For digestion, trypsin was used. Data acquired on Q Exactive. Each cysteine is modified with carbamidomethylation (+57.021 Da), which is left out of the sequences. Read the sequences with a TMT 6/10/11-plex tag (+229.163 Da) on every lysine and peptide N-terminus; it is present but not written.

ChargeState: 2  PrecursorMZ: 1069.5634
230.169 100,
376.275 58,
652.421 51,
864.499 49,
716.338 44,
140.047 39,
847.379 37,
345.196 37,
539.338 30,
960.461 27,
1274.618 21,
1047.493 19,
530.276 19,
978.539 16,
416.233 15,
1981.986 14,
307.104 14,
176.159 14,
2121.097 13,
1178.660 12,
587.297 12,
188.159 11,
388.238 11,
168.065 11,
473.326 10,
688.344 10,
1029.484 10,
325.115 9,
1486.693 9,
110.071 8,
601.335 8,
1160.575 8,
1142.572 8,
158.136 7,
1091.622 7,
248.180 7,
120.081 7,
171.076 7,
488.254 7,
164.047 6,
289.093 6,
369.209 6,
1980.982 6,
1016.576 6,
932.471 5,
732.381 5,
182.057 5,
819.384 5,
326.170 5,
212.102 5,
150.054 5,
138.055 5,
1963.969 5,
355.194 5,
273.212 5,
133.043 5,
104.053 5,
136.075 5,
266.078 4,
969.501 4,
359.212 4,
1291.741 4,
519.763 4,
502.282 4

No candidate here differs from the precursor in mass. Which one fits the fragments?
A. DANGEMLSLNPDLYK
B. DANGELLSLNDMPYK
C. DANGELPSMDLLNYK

A: DANGEMLSLNPDLYK.

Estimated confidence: secure, 99%
Marked peaks: 104.053 (Imm-M), 136.075 (Imm-Y), 212.102 (NP internal), 230.169 (intact tag), 326.170 (PDL internal), 345.196 (b(1)), 376.275 (y(1)), 388.238 (a(2)), 416.233 (b(2)), 502.282 (a(3)), 530.276 (b(3)), 539.338 (y(2)), 587.297 (b(4)), 652.421 (y(3)), 688.344 (a(5)), 716.338 (b(5)), 819.384 (a(6)), 847.379 (b(6)), 864.499 (y(5)), 932.471 (a(7)), 960.461 (b(7)), 978.539 (y(6)), 1029.484 (b(8)-H2O), 1047.493 (b(8)), 1091.622 (y(7)), 1142.572 (b(9)-H2O), 1160.575 (b(9)), 1178.660 (y(8)), 1274.618 (b(10)), 1291.741 (y(9)), 1486.693 (b(12))